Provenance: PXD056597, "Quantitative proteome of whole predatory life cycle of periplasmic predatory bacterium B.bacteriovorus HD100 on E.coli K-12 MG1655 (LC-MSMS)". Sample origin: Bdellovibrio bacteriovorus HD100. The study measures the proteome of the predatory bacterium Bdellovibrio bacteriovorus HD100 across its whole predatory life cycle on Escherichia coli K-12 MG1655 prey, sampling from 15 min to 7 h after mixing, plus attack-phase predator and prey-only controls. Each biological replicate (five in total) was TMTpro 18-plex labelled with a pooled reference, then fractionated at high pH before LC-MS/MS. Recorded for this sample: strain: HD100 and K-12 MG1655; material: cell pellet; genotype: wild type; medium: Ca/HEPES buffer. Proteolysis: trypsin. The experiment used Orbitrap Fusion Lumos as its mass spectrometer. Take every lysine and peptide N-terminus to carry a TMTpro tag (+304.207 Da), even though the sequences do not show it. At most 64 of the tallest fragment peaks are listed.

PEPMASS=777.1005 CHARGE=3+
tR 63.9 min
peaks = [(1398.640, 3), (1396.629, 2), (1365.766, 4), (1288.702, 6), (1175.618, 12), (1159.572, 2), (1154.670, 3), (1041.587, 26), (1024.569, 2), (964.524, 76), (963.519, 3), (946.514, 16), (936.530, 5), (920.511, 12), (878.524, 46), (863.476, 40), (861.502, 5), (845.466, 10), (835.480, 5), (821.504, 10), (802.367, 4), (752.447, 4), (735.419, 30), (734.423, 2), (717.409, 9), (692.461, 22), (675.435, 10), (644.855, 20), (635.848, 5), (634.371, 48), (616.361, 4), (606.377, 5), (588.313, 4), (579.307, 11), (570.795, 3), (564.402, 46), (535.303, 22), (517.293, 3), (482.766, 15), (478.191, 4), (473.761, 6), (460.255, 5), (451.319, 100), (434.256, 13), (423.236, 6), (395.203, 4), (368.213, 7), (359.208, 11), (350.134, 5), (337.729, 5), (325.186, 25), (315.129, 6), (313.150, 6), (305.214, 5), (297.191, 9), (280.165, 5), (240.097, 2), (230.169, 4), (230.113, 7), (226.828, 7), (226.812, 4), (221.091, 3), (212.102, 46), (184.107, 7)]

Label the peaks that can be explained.
451.319 -> y1+; 564.402 -> y2+; 692.461 -> y3+; 821.504 -> y4+; 878.524 -> y5+; 1041.587 -> y6+; 1154.670 -> y7+; 1365.766 -> y9+; 434.256 -> b1+; 535.303 -> b2+; 634.371 -> b3+; 735.419 -> b4+; 863.476 -> b5+; 964.524 -> b6+; 1175.618 -> b8+; 1288.702 -> b9+; 675.435 -> y3-NH3+; 861.502 -> y5-NH3+; 1024.569 -> y6-NH3+; 517.293 -> b2-H2O+; 616.361 -> b3-H2O+; 717.409 -> b4-H2O+; 845.466 -> b5-H2O+; 946.514 -> b6-H2O+; 606.377 -> a3+; 835.480 -> a5+; 936.530 -> a6+; 184.107 -> PN-CO internal; 212.102 -> PN internal; 221.091 -> YG internal; 230.113 -> TQ internal; 313.150 -> TPN internal; 315.129 -> GEQ internal; 325.186 -> PNI internal; 350.134 -> YGE internal; 478.191 -> YGEQ internal; 305.214 -> tag ion

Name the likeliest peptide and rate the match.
{"ETVTQTPNIYGEQIK": "99%"}